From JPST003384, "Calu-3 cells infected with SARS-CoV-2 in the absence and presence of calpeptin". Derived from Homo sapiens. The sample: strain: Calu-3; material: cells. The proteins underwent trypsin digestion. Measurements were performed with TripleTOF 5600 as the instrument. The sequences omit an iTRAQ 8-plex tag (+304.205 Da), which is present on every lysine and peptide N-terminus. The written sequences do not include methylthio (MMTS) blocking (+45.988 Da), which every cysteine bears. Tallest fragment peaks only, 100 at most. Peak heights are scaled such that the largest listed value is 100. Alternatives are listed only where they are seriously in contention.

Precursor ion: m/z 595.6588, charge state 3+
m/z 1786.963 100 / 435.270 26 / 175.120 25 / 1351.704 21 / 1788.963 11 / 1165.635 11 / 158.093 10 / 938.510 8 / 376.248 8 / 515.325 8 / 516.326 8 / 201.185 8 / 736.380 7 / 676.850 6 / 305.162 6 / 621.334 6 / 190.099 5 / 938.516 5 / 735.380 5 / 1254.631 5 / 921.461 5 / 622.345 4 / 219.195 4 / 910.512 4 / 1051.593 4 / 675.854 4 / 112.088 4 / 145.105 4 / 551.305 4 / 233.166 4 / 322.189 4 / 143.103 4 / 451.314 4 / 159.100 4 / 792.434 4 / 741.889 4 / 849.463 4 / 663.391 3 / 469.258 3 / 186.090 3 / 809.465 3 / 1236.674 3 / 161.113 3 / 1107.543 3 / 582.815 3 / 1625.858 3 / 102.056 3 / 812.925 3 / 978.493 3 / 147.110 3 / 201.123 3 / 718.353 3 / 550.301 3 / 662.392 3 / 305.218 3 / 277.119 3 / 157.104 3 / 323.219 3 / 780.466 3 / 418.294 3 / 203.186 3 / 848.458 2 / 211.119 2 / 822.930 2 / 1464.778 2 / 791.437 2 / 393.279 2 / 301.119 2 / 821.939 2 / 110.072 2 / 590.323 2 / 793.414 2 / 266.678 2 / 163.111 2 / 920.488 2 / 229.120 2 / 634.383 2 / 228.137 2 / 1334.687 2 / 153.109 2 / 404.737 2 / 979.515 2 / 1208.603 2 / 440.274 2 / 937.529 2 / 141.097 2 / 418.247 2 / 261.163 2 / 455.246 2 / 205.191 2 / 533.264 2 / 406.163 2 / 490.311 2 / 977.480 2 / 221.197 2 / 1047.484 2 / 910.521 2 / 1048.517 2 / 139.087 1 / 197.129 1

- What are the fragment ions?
  175.120 -> y(1) | 322.189 -> y(2) | 435.270 -> y(3) | 550.301 -> y(4) | 621.334 -> y(5) | 735.380 -> y(6) | 848.458 -> y(7) | 376.248 -> b(1) | 266.678 -> b(2)^2+ | 404.737 -> b(4)^2+ | 469.258 -> b(5)^2+ | 582.815 -> b(7)^2+ | 675.854 -> b(9)^2+ | 158.093 -> y(1)-NH3 | 305.162 -> y(2)-NH3 | 418.247 -> y(3)-NH3 | 533.264 -> y(4)-NH3 | 718.353 -> y(6)-NH3 | 515.325 -> b(2)-NH3 | 662.392 -> b(3)-NH3 | 791.437 -> b(4)-NH3 | 920.488 -> b(5)-NH3 | 406.163 -> internal FEE | 102.056 -> Imm-E | 112.088 -> Imm-R-NH3

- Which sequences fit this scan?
  1. ARFEELNADLFR - 99%

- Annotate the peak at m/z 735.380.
  It is y(6) at m/z 735.380: the last 6 residues (NADLFR), charge 1+.

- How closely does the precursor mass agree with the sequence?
  Taking 595.6581 as the calculated m/z, the error equals +1.2 ppm.

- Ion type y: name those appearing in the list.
  y1, y2, y3, y4, y5, y6 and y7.